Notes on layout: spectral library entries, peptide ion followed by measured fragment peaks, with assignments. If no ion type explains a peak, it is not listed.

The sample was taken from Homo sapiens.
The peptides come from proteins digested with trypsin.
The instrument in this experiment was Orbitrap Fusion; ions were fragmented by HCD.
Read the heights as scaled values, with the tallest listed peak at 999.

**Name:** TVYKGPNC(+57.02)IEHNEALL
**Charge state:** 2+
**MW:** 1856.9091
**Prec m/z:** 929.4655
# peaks
136.076|441 "immonium Y"
173.129|639 "a2"
201.124|691 "b2"
292.167|999 "int(YK)"
315.132|168 "int(NEA)"
364.189|265 "b3"
549.306|227 "b5"
696.373|284 "y6"
771.858|497 "b13^2"
798.864|144 "b14-NH3^2"
799.370|171 "b14-NH3^2 isotope"
807.376|883 "b14^2"
825.409|135 "y7"
829.408|264 "y14^2"
863.916|374 "b15^2"
864.419|545 "b15^2 isotope"
920.459|160 "p-H2O^2"
920.964|270 "p-H2O^2 isotope"
1162.564|145 "b10"
1299.618|211 "b11"
1309.625|252 "y11"
1349.627|159 "y12-NH3"
1366.651|842 "y12"
1494.746|157 "y13"
END
Estimated probability: 0.99

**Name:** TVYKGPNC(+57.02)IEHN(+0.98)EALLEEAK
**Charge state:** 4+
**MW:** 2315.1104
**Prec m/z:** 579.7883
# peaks
173.129|999 "a2"
201.124|233 "b2"
218.151|125 "y2"
292.166|127 "int(YK)"
476.239|105 "y4"
589.321|134 "y5"
633.308|62 "y11-H2O^2"
651.653|87 "y17^3"
702.416|468 "y6"
706.013|135 "y18^3"
706.344|193 "y18^3 isotope"
773.454|79 "y7"
884.420|82 "y15^2"
902.488|116 "y8"
903.926|82 "y16-H2O^2"
912.931|502 "y16^2"
1017.517|116 "y9"
1283.628|64 "y11"
END
Estimated probability: 0.95